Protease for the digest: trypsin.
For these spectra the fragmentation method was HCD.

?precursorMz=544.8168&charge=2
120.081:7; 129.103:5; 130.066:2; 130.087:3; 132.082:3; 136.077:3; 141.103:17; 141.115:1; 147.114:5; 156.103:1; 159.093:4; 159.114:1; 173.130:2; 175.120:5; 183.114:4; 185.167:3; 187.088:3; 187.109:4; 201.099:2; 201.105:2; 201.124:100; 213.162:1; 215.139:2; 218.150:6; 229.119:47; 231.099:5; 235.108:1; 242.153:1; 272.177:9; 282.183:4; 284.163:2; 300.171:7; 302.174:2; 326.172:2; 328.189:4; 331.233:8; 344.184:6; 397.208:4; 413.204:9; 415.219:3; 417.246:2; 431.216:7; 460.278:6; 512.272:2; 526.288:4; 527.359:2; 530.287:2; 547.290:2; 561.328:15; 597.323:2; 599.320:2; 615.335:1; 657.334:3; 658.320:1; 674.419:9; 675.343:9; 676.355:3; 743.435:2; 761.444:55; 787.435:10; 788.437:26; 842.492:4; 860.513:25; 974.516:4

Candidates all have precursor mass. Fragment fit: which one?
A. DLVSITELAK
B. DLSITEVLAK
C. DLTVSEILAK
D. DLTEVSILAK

Answer: A (DLVSITELAK).

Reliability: firm
Annotated peaks: 129.103 = y1-H2O+ | 130.087 = y1-NH3+ | 147.114 = y1+ | 159.114 = internal VS-CO | 185.167 = internal LV-CO | 187.109 = internal VS | 201.124 = a2+ | 213.162 = internal LV | 215.139 = internal IT | 218.150 = y2+ | 229.119 = b2+ | 231.099 = internal TE | 284.163 = internal SIT-H2O | 302.174 = internal SIT | 326.172 = internal ITE-H2O | 328.189 = b3+ | 331.233 = y3+ | 344.184 = internal ITE | 397.208 = b4-H2O+ | 415.219 = b4+ | 431.216 = internal SITE | 460.278 = y4+ | 561.328 = y5+ | 743.435 = y7-H2O+ | 761.444 = y7+ | 860.513 = y8+